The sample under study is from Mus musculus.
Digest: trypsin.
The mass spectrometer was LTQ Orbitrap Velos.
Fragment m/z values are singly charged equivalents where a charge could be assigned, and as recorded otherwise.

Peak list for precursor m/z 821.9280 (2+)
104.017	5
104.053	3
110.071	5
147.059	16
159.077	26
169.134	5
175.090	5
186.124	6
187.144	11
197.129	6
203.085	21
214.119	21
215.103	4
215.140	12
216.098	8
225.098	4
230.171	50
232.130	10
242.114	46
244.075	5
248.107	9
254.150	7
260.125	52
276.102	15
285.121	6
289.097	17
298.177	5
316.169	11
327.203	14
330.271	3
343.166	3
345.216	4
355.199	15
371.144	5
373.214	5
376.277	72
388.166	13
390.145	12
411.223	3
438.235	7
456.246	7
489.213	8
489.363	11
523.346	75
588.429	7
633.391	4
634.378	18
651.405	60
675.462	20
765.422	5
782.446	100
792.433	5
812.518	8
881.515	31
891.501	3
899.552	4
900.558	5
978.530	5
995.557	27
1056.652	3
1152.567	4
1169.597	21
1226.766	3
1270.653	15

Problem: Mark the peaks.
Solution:
* 376.277 = y1 +K(tmt)
* 523.346 = y2 +F
* 651.405 = y3 +Q
* 782.446 = y4 +M
* 881.515 = y5 +V
* 995.557 = y6 +N
* 1169.597 = y7 +C(pam)
* 1270.653 = y8 +T
* 159.077 = b2 +TG
* 260.125 = b3 +T
* 373.214 = b4 +L
* 633.391 = y3-H2O
* 634.378 = y3-NH3
* 765.422 = y4-NH3
* 978.530 = y6-NH3
* 242.114 = b3-H2O
* 355.199 = b4-H2O
* 456.246 = b5-H2O
* 232.130 = a3
* 345.216 = a4
* 186.124 = NV-CO internal
* 187.144 = TL-CO internal
* 197.129 = TL-H2O internal
* 214.119 = NV internal
* 215.140 = TL internal
* 248.107 = TC(pam)-CO internal
* 276.102 = TC(pam) internal
* 289.097 = C(pam)N internal
* 388.166 = C(pam)NV internal
* 390.145 = TC(pam)N internal
* 489.213 = TC(pam)NV internal
* 104.053 = immonium M
* 230.171 = whole tag

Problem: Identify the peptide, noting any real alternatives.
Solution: {"TGTLTC(pam)NVMQFK(tmt)": "high"}